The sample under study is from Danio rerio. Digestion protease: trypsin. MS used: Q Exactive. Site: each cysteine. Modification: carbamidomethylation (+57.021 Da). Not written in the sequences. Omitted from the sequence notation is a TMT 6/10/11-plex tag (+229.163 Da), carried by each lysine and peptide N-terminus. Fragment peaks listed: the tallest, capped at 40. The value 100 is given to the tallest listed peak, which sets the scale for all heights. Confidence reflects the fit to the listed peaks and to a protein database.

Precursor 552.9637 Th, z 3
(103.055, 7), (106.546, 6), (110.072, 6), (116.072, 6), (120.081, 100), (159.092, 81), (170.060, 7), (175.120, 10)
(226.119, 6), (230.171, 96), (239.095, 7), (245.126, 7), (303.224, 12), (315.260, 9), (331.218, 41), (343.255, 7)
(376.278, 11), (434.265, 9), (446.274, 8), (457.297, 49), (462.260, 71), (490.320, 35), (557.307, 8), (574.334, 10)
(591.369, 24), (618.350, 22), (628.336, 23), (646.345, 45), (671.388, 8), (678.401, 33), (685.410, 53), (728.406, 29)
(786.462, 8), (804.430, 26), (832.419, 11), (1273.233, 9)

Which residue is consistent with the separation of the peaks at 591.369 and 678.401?
The observed gap, 87.032, agrees with the residue mass of serine (S), 87.032.

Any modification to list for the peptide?
No, nothing to report.

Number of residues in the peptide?
Number of residues: 10.

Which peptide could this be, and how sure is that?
{"TMPSWFSTNK": 0.99}

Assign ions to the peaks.
* 120.081 = Imm-F
* 159.092 = Imm-W
* 230.171 = whole tag
* 303.224 = a1
* 331.218 = b1
* 376.278 = y1
* 434.265 = a2
* 462.260 = b2
* 490.320 = y2
* 591.369 = y3
* 618.350 = a4
* 628.336 = b4-H2O
* 646.345 = b4
* 678.401 = y4
* 804.430 = a5
* 832.419 = b5

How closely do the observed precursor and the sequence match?
Against the calculated m/z of 552.9655, the error is -3.3 ppm.